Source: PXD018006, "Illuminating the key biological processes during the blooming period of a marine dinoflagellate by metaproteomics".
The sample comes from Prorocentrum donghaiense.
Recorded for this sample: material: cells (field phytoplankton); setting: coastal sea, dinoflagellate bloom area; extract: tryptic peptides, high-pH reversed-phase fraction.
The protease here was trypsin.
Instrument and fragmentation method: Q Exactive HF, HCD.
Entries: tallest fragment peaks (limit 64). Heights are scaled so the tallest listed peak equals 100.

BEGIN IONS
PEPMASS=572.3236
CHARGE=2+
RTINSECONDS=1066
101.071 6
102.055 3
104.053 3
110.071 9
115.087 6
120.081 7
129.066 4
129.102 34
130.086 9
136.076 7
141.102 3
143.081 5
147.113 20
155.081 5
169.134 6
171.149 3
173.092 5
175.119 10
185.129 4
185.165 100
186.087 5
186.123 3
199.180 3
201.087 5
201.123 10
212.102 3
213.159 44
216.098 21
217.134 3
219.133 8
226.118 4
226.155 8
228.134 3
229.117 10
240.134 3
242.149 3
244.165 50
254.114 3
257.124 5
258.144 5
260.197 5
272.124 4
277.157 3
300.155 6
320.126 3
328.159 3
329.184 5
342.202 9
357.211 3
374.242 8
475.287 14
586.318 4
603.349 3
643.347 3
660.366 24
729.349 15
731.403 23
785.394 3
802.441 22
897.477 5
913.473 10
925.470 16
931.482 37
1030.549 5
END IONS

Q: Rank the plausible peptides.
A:
  IVEAAGQTNLK - 99%

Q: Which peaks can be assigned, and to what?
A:
101.071,imm Q
102.055,imm E
115.087,AA-CO internal
129.066,AG internal
129.102,y1-H2O
130.086,y1-NH3
143.081,AA internal
147.113,y1
173.092,EA-CO internal
185.165,a2
186.087,GQ internal
201.087,EA internal
201.123,VE-CO internal
213.159,b2
216.098,TN internal
228.134,NL internal
229.117,VE internal
254.114,EAA-H2O internal
257.124,AGQ internal
260.197,y2
272.124,EAA internal
300.155,VEA internal
328.159,AAGQ internal
329.184,TNL internal
342.202,b3
357.211,y3-NH3
374.242,y3
475.287,y4
586.318,y5-NH3
603.349,y5
660.366,y6
731.403,y7
802.441,y8
913.473,y9-H2O
931.482,y9
1030.549,y10

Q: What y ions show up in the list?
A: y1, y2, y3, y4, y5, y6, y7, y8, y9 and y10.